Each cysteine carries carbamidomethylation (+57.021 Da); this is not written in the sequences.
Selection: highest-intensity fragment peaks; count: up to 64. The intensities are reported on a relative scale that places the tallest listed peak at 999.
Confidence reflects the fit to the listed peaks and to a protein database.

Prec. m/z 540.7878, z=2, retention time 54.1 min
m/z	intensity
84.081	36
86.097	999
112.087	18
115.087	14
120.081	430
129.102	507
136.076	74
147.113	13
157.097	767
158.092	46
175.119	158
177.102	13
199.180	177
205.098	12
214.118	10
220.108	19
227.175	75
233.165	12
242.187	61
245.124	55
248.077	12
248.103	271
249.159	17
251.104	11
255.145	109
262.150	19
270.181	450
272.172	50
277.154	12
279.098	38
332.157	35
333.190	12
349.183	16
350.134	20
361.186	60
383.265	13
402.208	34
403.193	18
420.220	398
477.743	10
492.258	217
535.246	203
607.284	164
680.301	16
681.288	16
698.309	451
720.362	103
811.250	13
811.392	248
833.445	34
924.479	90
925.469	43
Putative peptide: [+43.0058]-LLIYDASSR
ID confidence: 99%
Also possible: none
Modifications: carbamylation on the N-terminus
Molecular formula: C47H77N13O16
Monoisotopic mass: 1079.5611 Da
Precursor error: -0.1 ppm
Cleavages seen: 8 of 8
From protein: Immunoglobulin kappa variable 3D-20 (IGKV3D-20, A0A0C4DH25)
Organism: Homo sapiens
Observed mass: 1079.561 Da
Peak labels:
ion	m/z
immonium L/I	86.097
b1	157.097
a1	129.102
y6	698.309
b2	270.181
y4	420.220
y7	811.392
y5	535.246
internal LI-28	199.180
y1	175.119
y8	924.479
internal LI	227.175
immonium Y	136.076
a2	242.187
y2-17	245.124
y1-17	158.092
internal YD	279.098
y3-17	332.157
y4-18	402.208
internal YDA	350.134
y2	262.150
y4-17	403.193
immonium R-17	112.087
internal IY-28	249.159
y3	349.183
y6-17	681.288
y6-18	680.301
b3	383.265
internal IY	277.154
internal YD-28	251.104

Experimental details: This sample is of Homo sapiens origin. The sample: material: lung tissue; clinical group: lung squamous cell carcinoma tumor; method: label-free LC-MS/MS, Q Exactive, basic reversed-phase fractionation; fraction: bRPLC fraction 07. enzyme=trypsin. Tandem mass spectra were obtained by HCD.